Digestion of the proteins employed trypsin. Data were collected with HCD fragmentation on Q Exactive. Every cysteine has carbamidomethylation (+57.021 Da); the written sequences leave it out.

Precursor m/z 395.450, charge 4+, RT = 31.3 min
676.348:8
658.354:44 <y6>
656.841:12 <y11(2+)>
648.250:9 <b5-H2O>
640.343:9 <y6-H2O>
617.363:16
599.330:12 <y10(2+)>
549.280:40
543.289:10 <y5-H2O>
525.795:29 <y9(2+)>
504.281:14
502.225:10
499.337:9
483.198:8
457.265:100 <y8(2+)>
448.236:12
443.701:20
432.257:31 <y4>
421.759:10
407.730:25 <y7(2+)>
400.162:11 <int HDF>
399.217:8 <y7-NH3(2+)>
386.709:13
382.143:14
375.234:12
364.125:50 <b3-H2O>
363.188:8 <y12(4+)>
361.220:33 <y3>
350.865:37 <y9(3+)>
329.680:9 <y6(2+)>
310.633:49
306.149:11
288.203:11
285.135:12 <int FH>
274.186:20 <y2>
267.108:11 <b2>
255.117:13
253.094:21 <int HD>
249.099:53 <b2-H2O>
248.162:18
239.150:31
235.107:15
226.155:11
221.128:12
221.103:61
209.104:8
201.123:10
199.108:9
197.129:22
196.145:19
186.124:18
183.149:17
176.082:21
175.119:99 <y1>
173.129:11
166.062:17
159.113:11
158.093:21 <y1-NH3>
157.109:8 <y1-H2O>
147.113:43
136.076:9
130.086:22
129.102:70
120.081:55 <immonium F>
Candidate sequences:
* EHDFHVRPEASVR - 0.99
Modified residues: none | Monoisotopic mass: 1577.7699 Da | Intensity explained: 50% | Cleavages seen: 11 of 12 | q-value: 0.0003